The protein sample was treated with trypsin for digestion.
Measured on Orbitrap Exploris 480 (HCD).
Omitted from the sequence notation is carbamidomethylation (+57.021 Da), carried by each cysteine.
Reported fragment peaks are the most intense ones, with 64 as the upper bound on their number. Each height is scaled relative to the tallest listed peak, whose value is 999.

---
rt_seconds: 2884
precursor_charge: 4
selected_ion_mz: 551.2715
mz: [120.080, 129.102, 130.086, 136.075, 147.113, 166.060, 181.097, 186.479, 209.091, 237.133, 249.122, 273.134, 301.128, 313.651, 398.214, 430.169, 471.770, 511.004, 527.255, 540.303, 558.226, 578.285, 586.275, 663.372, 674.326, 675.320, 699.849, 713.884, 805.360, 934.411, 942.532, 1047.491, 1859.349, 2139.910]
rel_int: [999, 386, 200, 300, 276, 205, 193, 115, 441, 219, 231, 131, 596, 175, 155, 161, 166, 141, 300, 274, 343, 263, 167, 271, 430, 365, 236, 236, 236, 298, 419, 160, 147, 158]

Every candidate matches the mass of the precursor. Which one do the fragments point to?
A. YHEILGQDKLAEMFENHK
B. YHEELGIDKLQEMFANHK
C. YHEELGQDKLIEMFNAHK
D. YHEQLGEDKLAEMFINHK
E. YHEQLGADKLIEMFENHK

E (YHEQLGADKLIEMFENHK). Matching b and y ions: 8 for A, 4 for B, 3 for C, 5 for D and 11 for E.

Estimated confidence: high
Fragment matches: 120.08: immonium F | 129.10: y1-H2O | 130.09: y1-NH3 | 136.08: immonium Y | 147.11: y1 | 273.13: a2 | 301.13: b2 | 398.21: y3 | 430.17: b3 | 527.26: y4 | 558.23: b4 | 578.29: b10^2 | 674.33: y5 | 805.36: y6 | 934.41: y7 | 1047.49: y8